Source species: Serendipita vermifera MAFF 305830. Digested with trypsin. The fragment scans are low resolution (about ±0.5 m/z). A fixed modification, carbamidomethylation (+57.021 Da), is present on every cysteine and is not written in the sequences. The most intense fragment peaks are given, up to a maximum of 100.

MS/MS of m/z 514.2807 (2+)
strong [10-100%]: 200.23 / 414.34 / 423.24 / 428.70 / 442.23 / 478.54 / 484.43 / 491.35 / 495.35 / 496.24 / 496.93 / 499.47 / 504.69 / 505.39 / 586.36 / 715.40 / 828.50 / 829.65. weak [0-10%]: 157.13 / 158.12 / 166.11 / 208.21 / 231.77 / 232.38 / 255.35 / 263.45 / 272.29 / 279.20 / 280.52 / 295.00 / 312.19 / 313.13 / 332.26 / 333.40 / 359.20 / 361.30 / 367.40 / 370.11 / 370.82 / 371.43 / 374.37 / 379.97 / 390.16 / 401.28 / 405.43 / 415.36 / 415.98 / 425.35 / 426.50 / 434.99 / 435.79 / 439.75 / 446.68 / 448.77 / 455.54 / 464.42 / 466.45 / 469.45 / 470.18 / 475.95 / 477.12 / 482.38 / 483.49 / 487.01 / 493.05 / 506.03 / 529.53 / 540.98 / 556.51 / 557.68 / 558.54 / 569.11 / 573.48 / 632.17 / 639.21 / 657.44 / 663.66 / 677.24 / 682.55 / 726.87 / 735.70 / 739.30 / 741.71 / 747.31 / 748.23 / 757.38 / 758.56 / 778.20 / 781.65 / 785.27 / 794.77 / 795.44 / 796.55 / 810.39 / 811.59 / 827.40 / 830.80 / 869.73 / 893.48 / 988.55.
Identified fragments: 499.47 (y5), 586.36 (y6), 715.40 (y7), 828.50 (y8), 200.23 (b2), 313.13 (b3), 796.55 (b8), 157.13 (y1-H2O), 442.23 (b4 or y4), 505.39 (prec-H2O++), 829.65 (y8 iso1)
What it could be:
1) AQLESGPLGR (secure)
Modified residues: none
Elemental formula: C43H74N14O15
Calculated monoisotopic mass: 1026.5458 Da
Precursor mass error: +1.0 ppm
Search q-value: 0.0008
From protein: Uncharacterized protein (M408DRAFT_20900, A0A0C3BHU6)
Species: Serendipita vermifera
Stretches of unproven order: A1-Q2, G6-L8, G9-R10